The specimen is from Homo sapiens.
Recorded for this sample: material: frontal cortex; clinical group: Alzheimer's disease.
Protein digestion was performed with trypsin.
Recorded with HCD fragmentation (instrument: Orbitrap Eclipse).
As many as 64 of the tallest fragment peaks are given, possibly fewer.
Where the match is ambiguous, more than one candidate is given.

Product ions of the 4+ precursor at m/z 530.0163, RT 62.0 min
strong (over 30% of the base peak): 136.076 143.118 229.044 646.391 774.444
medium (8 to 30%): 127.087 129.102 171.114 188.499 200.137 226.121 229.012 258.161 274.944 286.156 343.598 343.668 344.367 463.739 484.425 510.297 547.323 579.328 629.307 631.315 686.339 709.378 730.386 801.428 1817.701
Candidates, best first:
1) AVDRPM[+15.9949]LPQEYAVEAHFK: high
Mods: oxidation on M6; Elemental formula: C95H145N25O28S; Precursor error: -2.4 ppm; Protein match: Arf-GAP with dual PH domain-containing protein 1 (ADAP1, O75689); Protein's organism: Homo sapiens; Order taken from the database: A1-V2, D3-M6, L7-Y11, E14-K18
Ion assignments:
631.315  y5
730.386  y6
801.428  y7
171.114  b2
686.339  b6
343.668  b6^2
129.102  y1-H2O
143.118  a2
136.076  imm. Y